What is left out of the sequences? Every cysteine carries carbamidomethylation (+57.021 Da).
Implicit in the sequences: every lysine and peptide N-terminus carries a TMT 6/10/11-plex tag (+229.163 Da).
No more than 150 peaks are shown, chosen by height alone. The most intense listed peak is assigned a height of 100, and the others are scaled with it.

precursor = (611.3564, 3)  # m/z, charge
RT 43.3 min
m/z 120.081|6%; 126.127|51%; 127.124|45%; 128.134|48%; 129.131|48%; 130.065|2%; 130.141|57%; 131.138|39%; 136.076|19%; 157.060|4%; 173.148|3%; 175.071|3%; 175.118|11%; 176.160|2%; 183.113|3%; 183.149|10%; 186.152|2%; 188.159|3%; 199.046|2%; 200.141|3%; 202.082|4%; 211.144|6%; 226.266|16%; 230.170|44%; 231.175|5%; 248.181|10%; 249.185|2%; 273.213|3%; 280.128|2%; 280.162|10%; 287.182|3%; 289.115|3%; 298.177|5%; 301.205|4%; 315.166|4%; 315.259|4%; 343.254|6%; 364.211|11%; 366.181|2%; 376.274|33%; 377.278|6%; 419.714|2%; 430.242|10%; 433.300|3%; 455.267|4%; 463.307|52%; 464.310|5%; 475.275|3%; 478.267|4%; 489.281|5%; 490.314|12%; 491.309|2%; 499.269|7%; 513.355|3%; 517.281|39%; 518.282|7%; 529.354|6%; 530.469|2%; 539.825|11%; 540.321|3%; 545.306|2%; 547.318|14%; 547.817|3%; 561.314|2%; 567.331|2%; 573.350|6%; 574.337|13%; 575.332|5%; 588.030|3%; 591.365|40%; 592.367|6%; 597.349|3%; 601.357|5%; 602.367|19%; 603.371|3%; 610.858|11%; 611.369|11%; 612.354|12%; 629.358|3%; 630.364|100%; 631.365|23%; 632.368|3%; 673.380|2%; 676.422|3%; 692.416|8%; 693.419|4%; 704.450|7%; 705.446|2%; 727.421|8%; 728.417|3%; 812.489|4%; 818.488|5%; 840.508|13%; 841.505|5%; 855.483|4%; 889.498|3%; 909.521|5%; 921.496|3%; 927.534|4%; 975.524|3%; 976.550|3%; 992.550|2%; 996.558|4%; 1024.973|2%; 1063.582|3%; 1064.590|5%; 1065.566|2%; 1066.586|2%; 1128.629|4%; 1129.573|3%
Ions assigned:
376.274 y1
463.307 y2
591.365 y3
704.450 y4
818.488 y5
992.550 y7
301.205 b1
430.242 b2
517.281 b3
630.364 b4
727.421 b5
840.508 b6
927.534 b7
1128.629 b9
573.350 y3-H2O
574.337 y3-NH3
287.182 y3-H2O²⁺
975.524 y7-NH3
499.269 b3-H2O
909.521 b7-H2O
996.558 b8-H2O
273.213 a1
489.281 a3
602.367 a4
157.060 internal-SS-H2O
175.071 internal-SS
183.149 internal-LP-CO
202.082 internal-SN
211.144 internal-LP
289.115 internal-SSN
298.177 internal-SLP
315.166 internal-SNL
230.170 intact tag
126.127 reporter
127.124 reporter
128.134 reporter
129.131 reporter
130.141 reporter
131.138 reporter
231.175 intact tag isotope
377.278 y1 isotope
464.310 y2 isotope
518.282 b3 isotope
592.367 y3 isotope
603.371 a4 isotope
631.365 b4 isotope
632.368 b4 2nd isotope
728.417 b5 isotope
841.505 b6 isotope
Top candidate: AESLPLSSNLQSK (0.99)
Mods: only the fixed ones
Error: +0.9 ppm
Cleavages seen: 12 of 12
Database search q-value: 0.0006
Organism: Homo sapiens
Stretches of unproven order: none

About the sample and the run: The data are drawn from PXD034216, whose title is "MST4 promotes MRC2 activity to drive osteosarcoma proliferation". The sample was sourced from Homo sapiens. Sample conditions: strain: SaOS-2; material: osteosarcoma cells; tmt mix: MST4 overexpression and empty vector control, three replicates each. Cleaved with trypsin. The instrument was Orbitrap Fusion, and the fragmentation method was HCD.